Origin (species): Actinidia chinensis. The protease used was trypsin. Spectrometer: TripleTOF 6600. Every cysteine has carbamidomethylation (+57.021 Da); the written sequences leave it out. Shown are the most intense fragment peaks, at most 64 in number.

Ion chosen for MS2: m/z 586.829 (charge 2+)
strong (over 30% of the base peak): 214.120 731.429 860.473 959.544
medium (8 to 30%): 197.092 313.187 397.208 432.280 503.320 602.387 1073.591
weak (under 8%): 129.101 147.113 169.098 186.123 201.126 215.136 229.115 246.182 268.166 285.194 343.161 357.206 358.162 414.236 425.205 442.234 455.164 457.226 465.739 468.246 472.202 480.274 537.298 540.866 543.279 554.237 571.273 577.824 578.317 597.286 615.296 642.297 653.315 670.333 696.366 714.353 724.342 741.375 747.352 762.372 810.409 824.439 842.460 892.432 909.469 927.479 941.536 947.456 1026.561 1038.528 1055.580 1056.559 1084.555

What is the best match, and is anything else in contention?
VNVEEVASVVK
ID confidence: 99%

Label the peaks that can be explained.
129.101 [y1-18], 147.113 [y1], 186.123 [a2], 197.092 [b2-17], 214.120 [b2], 246.182 [y2], 285.194 [a3], 313.187 [b3], 343.161 [int. NVE], 358.162 [int. VEE], 414.236 [a4], 425.205 [b4-17], 432.280 [y4], 442.234 [b4], 472.202 [int. NVEE], 480.274 [y9^2], 503.320 [y5], 537.298 [y10^2], 543.279 [a5], 571.273 [b5], 577.824 [p-18^2], 578.317 [p-17^2], 602.387 [y6], 653.315 [b6-17], 670.333 [b6], 724.342 [b7-17], 731.429 [y7], 741.375 [b7], 810.409 [b8-18], 842.460 [y8-18], 860.473 [y8], 909.469 [b9-18], 927.479 [b9], 941.536 [y9-18], 959.544 [y9], 1026.561 [b10], 1055.580 [y10-18], 1056.559 [y10-17], 1073.591 [y10]

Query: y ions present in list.
y1, y2, y4, y5, y6, y7, y8, y9 and y10.